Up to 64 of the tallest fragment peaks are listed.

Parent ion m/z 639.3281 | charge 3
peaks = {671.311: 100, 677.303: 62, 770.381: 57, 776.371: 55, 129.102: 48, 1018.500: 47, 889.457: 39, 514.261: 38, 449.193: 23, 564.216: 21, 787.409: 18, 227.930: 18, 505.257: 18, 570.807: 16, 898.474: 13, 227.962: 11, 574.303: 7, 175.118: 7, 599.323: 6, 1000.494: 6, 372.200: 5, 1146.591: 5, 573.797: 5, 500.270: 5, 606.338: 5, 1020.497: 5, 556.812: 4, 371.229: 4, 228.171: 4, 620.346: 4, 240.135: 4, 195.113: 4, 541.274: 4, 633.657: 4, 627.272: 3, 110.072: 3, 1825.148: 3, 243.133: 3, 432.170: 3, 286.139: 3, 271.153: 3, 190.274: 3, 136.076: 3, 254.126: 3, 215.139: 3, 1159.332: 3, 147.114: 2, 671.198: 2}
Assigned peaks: y1 175.118, y3 449.193, y4 564.216, y5 677.303, y6 776.371, y7 889.457, y8 1018.500, y9 1146.591, y9^2+ 573.797, b2 271.153, b3 372.200, b6 671.311, b7 770.381, b8 898.474, b9^2+ 514.261, b10^2+ 570.807, b11^2+ 620.346, y3-17 432.170, y8-18 1000.494, b2-17 254.126, b9-18^2+ 505.257, precursor-17^3+ 633.657, int EL-28 215.139, int VK 228.171, int EL 243.133, int TPS 286.139, int KEL 371.229, y9^2+ isotope 574.303
Proposed peptides:
1. NRTPSDVKELVLDNC(cam)R, probability 99%
PTMs: carbamidomethylation on C15
Monoisotopic mass: 1914.9582 Da
Mass error: +2.2 ppm
Share of listed intensity explained: 78%
Backbone bonds with an ion: 11 of 15
Protein: Acidic leucine-rich nuclear phosphoprotein 32 family member (ANP32A, A0A0P6JT64)
Protein's organism: Heterocephalus glaber
Measured neutral mass: 1914.962 Da

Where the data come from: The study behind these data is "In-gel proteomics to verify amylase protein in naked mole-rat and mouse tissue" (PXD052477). Species in the dataset: Mus musculus and Heterocephalus glaber. Experimental condition: extract: in-gel tryptic digest. Proteins were cut into peptides with trypsin. Recorded with HCD fragmentation (instrument: Orbitrap Exploris 480).